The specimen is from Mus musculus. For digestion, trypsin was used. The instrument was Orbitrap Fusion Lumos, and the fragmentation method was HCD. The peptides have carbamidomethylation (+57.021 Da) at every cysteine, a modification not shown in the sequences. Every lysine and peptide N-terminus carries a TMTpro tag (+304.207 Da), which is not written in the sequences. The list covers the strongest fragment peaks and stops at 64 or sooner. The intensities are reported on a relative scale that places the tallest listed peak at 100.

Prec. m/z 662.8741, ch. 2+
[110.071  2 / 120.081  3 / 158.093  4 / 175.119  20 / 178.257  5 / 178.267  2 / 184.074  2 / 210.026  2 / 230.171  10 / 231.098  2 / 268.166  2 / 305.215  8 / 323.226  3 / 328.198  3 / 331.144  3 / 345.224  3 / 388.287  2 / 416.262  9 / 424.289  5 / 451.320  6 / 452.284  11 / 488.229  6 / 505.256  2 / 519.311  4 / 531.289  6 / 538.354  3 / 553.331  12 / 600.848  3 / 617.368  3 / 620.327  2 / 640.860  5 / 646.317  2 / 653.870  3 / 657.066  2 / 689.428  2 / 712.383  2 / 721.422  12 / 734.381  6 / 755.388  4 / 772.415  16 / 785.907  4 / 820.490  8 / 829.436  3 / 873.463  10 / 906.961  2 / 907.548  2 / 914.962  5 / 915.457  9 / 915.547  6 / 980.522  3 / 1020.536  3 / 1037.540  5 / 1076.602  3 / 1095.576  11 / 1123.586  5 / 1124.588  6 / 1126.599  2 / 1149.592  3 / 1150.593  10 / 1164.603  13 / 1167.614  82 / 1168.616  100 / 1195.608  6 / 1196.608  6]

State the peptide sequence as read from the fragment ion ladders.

The precursor m/z of 662.8741 at charge 2+ translates to a neutral mass of 1323.734 Da.

y ladder (C-terminus first), start = water + proton (19.018):
y1 175.119: +156.101 = R
y3 345.224: +170.105 = maybe A + V, or G + L/I; order not shown
y4 505.256: +160.032 = C(+57.02)
y ion 772.415: +267.159 = a gap of unknown composition
y ion 873.463: +101.048 = T
From the final y ion to the whole peptide (MH+): 451.28 = F with the terminal +304.21

The b-ion series, read from the N-terminus, with a start of 1.007 (one proton):
b1 452.284: +451.277 = F with the terminal +304.21
b2 553.331: +101.047 = T
b4 721.422: +168.091 = maybe A + P; order not shown
b5 820.490: +99.068 = V
b6 980.522: +160.032 = C(+57.02)
b7 1037.540: +57.018 = G
Taking water and the last b ion from MH+ leaves 269.19 = maybe L/I + R; order not shown

Between the cleavages of b 1037.540 and y 175.119, by the precursor mass: 113.09 = L/I

That gives FT<gap 168.091>VCGLR; these steps do not settle the rest. L is written for L/I.

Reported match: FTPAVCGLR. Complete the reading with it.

168.091 Da is PA, whose residues add up to 168.090.
Peptide mass: 1323.729 Da (calculated).

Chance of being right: 99%
Annotated peaks: 120.081 [imm(F)]; 158.093 [y1-NH3]; 175.119 [y1]; 268.166 [int(PAV)]; 305.215 [intact tag]; 328.198 [y3-NH3]; 331.144 [int(AVC)]; 345.224 [y3]; 424.289 [a1]; 452.284 [b1]; 488.229 [y4-NH3]; 505.256 [y4]; 553.331 [b2]; 653.870 [precursor-H2O++]; 721.422 [b4]; 755.388 [y7-NH3]; 772.415 [y7]; 820.490 [b5]; 873.463 [y8]; 980.522 [b6]; 1037.540 [b7]